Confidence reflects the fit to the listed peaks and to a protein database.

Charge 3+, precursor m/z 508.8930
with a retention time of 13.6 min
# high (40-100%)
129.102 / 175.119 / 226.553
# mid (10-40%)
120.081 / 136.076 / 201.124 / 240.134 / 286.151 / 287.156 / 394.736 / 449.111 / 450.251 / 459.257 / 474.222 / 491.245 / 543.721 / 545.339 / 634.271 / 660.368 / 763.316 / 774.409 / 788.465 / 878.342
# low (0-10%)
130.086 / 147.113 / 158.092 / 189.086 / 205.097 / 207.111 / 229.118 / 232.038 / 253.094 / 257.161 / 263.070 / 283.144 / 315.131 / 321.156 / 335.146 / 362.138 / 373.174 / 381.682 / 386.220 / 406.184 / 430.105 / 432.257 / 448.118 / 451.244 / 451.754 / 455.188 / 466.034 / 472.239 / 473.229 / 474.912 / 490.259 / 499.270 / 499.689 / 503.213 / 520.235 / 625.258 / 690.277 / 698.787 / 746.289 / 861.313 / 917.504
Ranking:
1) KFYAHDENNAC(cam)R - 0.99
Modified residues: carbamidomethylation on C11 | Error: -0.3 ppm | Matched intensity: 25% | Bonds covered: 10 of 11 | Species: Fervidobacterium pennivorans | Observed mass: 1523.657 Da
Fragment matches: 120.081 -> imm. F, 136.076 -> imm. Y, 158.092 -> y1-NH3, 175.119 -> y1, 335.146 -> y2, 373.174 -> b6-NH3^2, 381.682 -> b6^2, 406.184 -> y3, 499.689 -> y8-NH3^2, 503.213 -> precursor-NH3^3, 520.235 -> y4, 543.721 -> y9^2, 625.258 -> y10^2, 634.271 -> y5, 690.277 -> y11-NH3^2, 698.787 -> y11^2, 746.289 -> y6-NH3, 763.316 -> y6, 861.313 -> y7-NH3, 878.342 -> y7

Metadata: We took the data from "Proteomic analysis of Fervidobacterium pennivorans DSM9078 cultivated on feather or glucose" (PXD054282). The material is from Fervidobacterium pennivorans DSM 9078. Sample conditions: strain: DSM 9078; genome: CP003260. Protease for the digest: trypsin. Instrument for these spectra: Orbitrap Exploris 480.